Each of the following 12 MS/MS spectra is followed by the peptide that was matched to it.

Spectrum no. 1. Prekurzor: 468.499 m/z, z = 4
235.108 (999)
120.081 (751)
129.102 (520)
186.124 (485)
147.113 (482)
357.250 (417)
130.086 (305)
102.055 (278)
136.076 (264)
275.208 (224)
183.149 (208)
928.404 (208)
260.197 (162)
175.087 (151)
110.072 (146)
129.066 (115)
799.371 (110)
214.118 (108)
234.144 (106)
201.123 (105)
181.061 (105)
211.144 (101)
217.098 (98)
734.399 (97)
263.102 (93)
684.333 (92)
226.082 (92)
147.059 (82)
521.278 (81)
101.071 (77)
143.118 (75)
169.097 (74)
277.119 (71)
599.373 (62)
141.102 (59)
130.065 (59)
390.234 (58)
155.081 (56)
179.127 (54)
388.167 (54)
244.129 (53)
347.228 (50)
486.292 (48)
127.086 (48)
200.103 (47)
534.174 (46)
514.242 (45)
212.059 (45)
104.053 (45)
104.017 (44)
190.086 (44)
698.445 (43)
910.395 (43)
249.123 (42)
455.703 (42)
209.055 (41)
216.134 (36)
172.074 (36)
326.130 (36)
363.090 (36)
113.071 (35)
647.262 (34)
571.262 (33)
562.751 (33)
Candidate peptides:
#1 ENGMHISKFEVLEPLK - 90%
Share of listed intensity explained: 40%
Species: Bacillus subtilis
Residues whose order the peaks leave open: E1-E10
Annotated peaks: imm F = 120.081; y1-H2O = 129.102; y1 = 147.113; y3 = 357.250; y1-NH3 = 130.086; a1 = 102.055; y2 = 260.197; imm H = 110.072; b2-H2O = 226.082; y5 = 599.373; y3^2+ = 179.127; y4 = 486.292; b9-NH3^2+ = 514.242; imm M = 104.053; y6 = 698.445; int GMH = 326.130

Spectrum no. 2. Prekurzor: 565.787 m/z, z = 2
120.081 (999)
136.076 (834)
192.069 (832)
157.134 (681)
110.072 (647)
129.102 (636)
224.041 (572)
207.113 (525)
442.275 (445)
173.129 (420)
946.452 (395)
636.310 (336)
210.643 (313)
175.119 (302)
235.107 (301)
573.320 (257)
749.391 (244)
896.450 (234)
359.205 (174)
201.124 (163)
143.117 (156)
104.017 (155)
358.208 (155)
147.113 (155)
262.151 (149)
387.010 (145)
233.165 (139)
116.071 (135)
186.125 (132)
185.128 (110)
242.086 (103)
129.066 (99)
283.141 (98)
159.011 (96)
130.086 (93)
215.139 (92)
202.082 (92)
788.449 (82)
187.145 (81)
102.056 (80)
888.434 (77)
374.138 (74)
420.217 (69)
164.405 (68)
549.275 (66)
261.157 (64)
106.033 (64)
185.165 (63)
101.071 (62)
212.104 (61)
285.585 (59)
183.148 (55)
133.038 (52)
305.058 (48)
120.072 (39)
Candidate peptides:
#1 AYFISC[+71.0371]LSR - 90%
Species: Bacillus subtilis
Annotated peaks: imm F = 120.081; imm Y = 136.076; a2 = 207.113; y5 = 636.310; y1 = 175.119; b2 = 235.107; y6 = 749.391; y7 = 896.450; y3-NH3 = 358.208; y2 = 262.151; y4 = 549.275

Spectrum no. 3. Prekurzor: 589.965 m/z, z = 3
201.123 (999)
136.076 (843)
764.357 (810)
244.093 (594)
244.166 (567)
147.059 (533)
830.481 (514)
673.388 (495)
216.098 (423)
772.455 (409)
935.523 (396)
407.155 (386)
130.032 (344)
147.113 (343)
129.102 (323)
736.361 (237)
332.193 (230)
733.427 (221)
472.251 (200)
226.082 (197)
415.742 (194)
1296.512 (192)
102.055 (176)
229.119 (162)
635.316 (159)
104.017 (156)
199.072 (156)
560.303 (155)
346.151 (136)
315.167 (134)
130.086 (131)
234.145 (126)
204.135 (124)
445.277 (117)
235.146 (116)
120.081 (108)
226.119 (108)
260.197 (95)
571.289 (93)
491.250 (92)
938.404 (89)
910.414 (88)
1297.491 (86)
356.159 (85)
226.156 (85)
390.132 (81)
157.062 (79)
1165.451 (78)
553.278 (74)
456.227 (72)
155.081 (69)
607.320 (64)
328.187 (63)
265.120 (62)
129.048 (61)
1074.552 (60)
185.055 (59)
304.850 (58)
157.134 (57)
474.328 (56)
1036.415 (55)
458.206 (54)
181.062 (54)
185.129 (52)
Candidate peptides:
#1 SREVYEC[+71.0371]PGAMTLIK - 90%
Species: Bacillus subtilis
Annotated peaks: imm Y = 136.076; b6 = 764.357; y8 = 830.481; y1 = 147.113; y1-H2O = 129.102; a6 = 736.361; y7 = 733.427; b4 = 472.251; y8^2+ = 415.742; imm E = 102.055; b5 = 635.316; y1-NH3 = 130.086; int PGA = 226.119; y2 = 260.197; int PGAMTL = 571.289; b7 = 938.404; a7 = 910.414; b3-NH3 = 356.159; a5 = 607.320; y4 = 474.328; int PGAMT = 458.206

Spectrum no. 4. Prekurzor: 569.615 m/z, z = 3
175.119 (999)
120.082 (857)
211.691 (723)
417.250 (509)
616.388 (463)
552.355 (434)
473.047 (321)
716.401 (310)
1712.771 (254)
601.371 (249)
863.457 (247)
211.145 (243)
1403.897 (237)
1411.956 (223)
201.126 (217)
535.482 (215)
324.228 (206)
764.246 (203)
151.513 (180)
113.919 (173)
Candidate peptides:
#1 M[+15.9949]LEDLPEFDALLER - 90%
Share of listed intensity explained: 47%
Species: Bacillus subtilis
Residues whose order the peaks leave open: M1-E7, A10-L11, L12-E13
Annotated peaks: y1 = 175.119; imm F = 120.082; y3 = 417.250; y6 = 716.401; y5 = 601.371; y7 = 863.457; int LP = 211.145

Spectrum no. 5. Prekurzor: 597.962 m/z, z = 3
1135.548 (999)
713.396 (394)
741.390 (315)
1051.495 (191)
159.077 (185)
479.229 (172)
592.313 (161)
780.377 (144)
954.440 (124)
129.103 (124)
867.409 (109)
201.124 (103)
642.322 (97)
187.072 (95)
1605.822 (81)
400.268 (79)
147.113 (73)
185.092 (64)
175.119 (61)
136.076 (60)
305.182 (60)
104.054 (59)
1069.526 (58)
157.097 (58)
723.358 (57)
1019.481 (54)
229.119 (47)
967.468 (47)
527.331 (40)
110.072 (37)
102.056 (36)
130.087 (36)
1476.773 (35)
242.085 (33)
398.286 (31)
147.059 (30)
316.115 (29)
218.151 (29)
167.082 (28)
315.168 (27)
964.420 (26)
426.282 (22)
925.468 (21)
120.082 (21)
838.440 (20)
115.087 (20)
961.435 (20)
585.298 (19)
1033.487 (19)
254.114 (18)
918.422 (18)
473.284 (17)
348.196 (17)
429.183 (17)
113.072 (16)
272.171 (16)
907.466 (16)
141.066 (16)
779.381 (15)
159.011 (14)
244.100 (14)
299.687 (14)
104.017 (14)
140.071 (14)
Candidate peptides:
#1 DAELRGVPSSGMIC[+71.0371]SAK - 90%
Species: Bacillus subtilis
Annotated peaks: a7 = 713.396; b7 = 741.390; y10 = 1051.495; a2 = 159.077; y4 = 479.229; y5 = 592.313; y7 = 780.377; y9 = 954.440; y1-H2O = 129.103; y8 = 867.409; y2-NH3 = 201.124; b6 = 642.322; b2 = 187.072; y15 = 1605.822; y1 = 147.113; int PS = 185.092; y3 = 305.182; imm M = 104.054; b11 = 1069.526; int GV = 157.097; y6 = 723.358; imm E = 102.056; y1-NH3 = 130.087; y14 = 1476.773; b3 = 316.115; y2 = 218.151; int PS-H2O = 167.082; int LRGV = 426.282; b9 = 925.468; b8 = 838.440; b5 = 585.298; y10-H2O = 1033.487; b9-H2O = 907.466

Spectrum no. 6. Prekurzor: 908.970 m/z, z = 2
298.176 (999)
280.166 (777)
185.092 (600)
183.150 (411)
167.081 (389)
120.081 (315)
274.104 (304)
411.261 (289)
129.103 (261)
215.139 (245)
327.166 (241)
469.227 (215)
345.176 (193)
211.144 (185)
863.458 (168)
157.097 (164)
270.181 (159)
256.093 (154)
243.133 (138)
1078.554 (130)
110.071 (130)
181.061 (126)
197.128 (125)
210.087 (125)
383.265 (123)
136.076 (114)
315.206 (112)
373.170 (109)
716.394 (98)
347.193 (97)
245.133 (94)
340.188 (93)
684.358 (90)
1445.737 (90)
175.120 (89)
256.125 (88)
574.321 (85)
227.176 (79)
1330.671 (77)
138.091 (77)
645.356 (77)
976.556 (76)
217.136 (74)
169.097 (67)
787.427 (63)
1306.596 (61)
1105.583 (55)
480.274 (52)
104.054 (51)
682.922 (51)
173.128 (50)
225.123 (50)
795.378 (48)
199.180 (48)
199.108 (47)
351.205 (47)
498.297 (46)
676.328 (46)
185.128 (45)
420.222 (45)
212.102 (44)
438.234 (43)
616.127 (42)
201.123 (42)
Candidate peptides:
#1 ESGVPIEELFAAGGIAEK - 99%
Share of listed intensity explained: 21%
Species: Bacillus subtilis
Residues whose order the peaks leave open: E1-G3, P5-E7, G13-I15, A16-K18
Annotated peaks: imm F = 120.081; b3 = 274.104; y1-H2O = 129.103; a4 = 345.176; y9 = 863.458; b3-H2O = 256.093; b4 = 373.170; y8 = 716.394; y3 = 347.193; y6 = 574.321; y7 = 645.356; y10 = 976.556; y11 = 1105.583

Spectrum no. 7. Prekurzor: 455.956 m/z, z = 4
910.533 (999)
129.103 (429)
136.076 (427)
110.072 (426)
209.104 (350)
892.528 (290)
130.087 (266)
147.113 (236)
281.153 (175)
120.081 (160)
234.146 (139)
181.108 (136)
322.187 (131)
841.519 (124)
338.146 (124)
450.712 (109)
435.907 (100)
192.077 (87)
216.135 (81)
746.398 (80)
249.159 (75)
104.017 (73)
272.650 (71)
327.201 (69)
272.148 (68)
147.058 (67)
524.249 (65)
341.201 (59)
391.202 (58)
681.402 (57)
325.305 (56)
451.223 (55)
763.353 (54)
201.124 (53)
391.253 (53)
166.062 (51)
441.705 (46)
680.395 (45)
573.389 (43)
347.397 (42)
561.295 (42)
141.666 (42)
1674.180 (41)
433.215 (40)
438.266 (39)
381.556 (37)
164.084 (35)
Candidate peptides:
#1 AHLYC[+71.0371]DFHSDEREK - 90%
Species: Bacillus subtilis
Annotated peaks: y1-H2O = 129.103; imm Y = 136.076; imm H = 110.072; b2 = 209.104; y1-NH3 = 130.087; y1 = 147.113; y4^2+ = 281.153; imm F = 120.081; a2 = 181.108; b3 = 322.187; y7^2+ = 450.712; y4-H2O^2+ = 272.148; y8^2+ = 524.249; y6 = 763.353; y7-H2O^2+ = 441.705; y4 = 561.295

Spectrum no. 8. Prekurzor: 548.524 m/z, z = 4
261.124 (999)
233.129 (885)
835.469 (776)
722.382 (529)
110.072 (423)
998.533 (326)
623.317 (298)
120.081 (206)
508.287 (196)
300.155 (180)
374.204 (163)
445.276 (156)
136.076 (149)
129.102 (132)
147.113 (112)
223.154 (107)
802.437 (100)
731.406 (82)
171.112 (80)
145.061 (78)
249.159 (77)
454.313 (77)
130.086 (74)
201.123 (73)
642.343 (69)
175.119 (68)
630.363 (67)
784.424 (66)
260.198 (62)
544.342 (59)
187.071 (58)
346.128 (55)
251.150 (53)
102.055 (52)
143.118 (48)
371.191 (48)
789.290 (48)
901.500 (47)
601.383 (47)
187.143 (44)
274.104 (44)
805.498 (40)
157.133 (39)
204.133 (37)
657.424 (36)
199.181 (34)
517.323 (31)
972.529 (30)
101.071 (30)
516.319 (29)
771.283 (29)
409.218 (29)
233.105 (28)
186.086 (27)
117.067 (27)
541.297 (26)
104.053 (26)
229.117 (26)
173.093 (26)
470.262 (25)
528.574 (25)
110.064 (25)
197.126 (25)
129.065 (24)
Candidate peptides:
#1 SGETEDSTIADIAVATNAGQIK - 90%
Share of listed intensity explained: 16%
Species: Bacillus subtilis
Residues whose order the peaks leave open: S1-G2, T4-I12, G19-Q20
Annotated peaks: y4 = 445.276; y1-H2O = 129.102; y1 = 147.113; y8 = 802.437; y7 = 731.406; b2 = 145.061; y1-NH3 = 130.086; y6 = 630.363; y8-H2O = 784.424; y2 = 260.198; imm E = 102.055; b8-H2O = 789.290; y9 = 901.500; b3 = 274.104; y10 = 972.529; imm Q = 101.071; y5 = 516.319; a2 = 117.067

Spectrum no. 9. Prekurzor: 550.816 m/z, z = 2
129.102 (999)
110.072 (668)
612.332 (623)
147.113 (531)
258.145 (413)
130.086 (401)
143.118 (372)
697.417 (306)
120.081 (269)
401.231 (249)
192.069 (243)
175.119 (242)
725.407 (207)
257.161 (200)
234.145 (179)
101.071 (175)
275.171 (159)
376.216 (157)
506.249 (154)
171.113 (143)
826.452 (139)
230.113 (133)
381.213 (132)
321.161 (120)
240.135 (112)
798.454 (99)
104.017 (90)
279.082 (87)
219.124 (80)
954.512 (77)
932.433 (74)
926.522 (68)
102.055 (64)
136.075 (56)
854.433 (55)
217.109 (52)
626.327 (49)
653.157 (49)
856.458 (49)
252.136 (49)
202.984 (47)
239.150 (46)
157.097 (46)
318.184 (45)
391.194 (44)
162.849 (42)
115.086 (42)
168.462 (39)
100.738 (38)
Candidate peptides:
#1 RLMPNITQK - 99%
Share of listed intensity explained: 54%
Species: Bacillus subtilis
Residues whose order the peaks leave open: R1-M3, P4-N5
Annotated peaks: y1-H2O = 129.102; b5 = 612.332; y1 = 147.113; y2-NH3 = 258.145; y1-NH3 = 130.086; a6 = 697.417; b3 = 401.231; b6 = 725.407; y2-H2O = 257.161; imm Q = 101.071; y2 = 275.171; y3 = 376.216; b7 = 826.452; b8 = 954.512; y8-H2O = 926.522

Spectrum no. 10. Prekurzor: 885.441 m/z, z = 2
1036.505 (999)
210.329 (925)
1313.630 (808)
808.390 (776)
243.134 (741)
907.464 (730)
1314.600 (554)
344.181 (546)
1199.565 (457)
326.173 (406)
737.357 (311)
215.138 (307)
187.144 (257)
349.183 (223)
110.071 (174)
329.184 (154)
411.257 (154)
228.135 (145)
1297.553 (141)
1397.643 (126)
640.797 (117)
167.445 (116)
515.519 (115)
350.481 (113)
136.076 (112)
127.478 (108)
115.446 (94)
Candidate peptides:
#1 LETINYEVAC[+71.0371]TISSR - 90%
Species: Bacillus subtilis
Annotated peaks: y9 = 1036.505; y11 = 1313.630; y7 = 808.390; b2 = 243.134; y8 = 907.464; b3 = 344.181; y10 = 1199.565; b3-H2O = 326.173; y6 = 737.357; a2 = 215.138; y3 = 349.183; int IN = 228.135; imm Y = 136.076

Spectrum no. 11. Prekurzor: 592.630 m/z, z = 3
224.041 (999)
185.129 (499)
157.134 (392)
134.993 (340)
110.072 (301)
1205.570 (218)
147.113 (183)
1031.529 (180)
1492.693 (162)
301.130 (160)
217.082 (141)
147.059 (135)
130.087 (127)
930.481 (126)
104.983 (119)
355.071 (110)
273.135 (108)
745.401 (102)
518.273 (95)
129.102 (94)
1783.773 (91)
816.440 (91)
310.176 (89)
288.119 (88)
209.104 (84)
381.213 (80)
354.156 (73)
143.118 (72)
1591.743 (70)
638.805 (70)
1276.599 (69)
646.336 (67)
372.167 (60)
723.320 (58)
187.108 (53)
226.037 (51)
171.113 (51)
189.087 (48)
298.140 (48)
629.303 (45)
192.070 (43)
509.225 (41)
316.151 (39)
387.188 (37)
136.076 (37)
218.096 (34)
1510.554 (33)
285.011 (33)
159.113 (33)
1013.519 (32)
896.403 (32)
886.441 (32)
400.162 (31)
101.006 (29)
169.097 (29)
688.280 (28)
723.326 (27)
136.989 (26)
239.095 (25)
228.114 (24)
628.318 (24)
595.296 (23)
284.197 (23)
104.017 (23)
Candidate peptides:
#1 IAVSEAC[+71.0371]TNAVQHAYK - 90%
Species: Bacillus subtilis
Annotated peaks: b2 = 185.129; a2 = 157.134; imm H = 110.072; y10 = 1205.570; y1 = 147.113; y9 = 1031.529; y13 = 1492.693; int SE = 217.082; y1-NH3 = 130.087; y8 = 930.481; y6 = 745.401; y4 = 518.273; y1-H2O = 129.102; y7 = 816.440; y2 = 310.176; int SEA = 288.119; int HA = 209.104; y3 = 381.213; int AV-CO = 143.118; y14 = 1591.743; y11^2+ = 638.805; y11 = 1276.599; y5 = 646.336; int HAY = 372.167; int VS = 187.108; int AV = 171.113; int SE-CO = 189.087; int VSE-H2O = 298.140; y5-NH3 = 629.303; int VSE = 316.151; int AVSE = 387.188; imm Y = 136.076; int VS-CO = 159.113; y9-H2O = 1013.519; int VS-H2O = 169.097; b3 = 284.197

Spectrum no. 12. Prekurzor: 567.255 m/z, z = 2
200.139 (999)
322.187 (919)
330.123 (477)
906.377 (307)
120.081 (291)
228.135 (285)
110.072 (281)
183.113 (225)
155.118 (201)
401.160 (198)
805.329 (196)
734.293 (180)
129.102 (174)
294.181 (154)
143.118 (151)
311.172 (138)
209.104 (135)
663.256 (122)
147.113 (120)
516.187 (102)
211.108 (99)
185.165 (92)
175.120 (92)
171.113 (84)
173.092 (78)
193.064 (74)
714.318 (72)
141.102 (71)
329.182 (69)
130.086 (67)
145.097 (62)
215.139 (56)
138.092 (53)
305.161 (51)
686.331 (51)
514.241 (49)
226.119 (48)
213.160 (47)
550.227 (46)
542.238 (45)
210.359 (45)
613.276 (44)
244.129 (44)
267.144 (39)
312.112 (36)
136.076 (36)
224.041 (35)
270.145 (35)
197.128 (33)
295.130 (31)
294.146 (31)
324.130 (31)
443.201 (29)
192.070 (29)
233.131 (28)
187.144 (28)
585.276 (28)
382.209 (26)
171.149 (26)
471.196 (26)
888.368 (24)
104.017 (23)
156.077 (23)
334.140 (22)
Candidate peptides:
#1 NLTAAFDAHC[+71.0371] - 90%
Species: Bacillus subtilis
Annotated peaks: a2 = 200.139; y2 = 330.123; y8 = 906.377; imm F = 120.081; b2 = 228.135; imm H = 110.072; y3 = 401.160; y7 = 805.329; y6 = 734.293; b3-H2O = 311.172; int AH = 209.104; y5 = 663.256; y4 = 516.187; b2-NH3 = 211.108; int TA = 173.092; y1 = 193.064; b3 = 329.182; int TA-CO = 145.097; int LT = 215.139; int TAA-H2O = 226.119; int TAA = 244.129; y2-H2O = 312.112; int LT-H2O = 197.128; int DAH = 324.130; int LT-CO = 187.144; b4-H2O = 382.209; int FDAH = 471.196; y8-H2O = 888.368; int AFD = 334.140

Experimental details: The biological source of the sample is Bacillus subtilis subsp. subtilis str. 168. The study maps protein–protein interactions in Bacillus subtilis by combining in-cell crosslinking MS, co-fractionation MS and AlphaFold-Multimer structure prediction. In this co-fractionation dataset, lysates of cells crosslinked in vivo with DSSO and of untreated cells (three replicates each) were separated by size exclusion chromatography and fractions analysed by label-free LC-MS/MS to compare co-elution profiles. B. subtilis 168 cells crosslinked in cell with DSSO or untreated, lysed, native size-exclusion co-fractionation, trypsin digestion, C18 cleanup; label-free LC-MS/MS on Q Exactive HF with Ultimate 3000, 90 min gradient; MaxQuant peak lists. The protease used was trypsin.